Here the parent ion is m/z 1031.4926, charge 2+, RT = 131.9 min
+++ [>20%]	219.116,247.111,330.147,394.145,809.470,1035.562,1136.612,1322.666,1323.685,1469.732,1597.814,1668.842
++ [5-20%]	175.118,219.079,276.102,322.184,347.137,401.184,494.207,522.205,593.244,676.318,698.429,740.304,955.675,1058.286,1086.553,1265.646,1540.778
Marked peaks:
ion	m/z
y9	1035.562
y12	1322.666
y13	1469.732
y10	1136.612
y15	1597.814
y16	1668.842
b3	394.145
b2	247.111
a2	219.116
y7	809.470
b3-CH4SO	330.147
b6	593.244
y14	1540.778
internal-M(ox)AGA	347.137
y11	1265.646
internal-M(ox)A	219.079
b7	740.304
a5	494.207
b4-CH4SO	401.184
internal-M(ox)AG	276.102
y2	322.184
b5	522.205
y1	175.118
Rank 1: M(ox)VM(ox)AGAFGETPEGALFVFR
Probability correct: 0.99
Mass error: +0.3 ppm; Backbone bonds with an ion: 12 of 18; Species: Chlamydomonas reinhardtii; Neutral mass: 2060.971 Da; Residues the ladder does not order: M1-V2, P11-E12, G13-V17

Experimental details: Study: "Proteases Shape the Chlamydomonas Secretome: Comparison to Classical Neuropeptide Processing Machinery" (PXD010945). In terms of species, the sample is from Chlamydomonas reinhardtii. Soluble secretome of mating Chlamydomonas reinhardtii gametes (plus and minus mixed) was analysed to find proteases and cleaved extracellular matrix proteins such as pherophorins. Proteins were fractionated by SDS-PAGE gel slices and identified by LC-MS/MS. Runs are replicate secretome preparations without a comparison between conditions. Sample conditions: material: soluble secretome of mating gametes; extract: SDS-PAGE gel slice, tryptic digest. Enzymatic digestion was performed using trypsin. The instrument in this experiment was Orbitrap Fusion.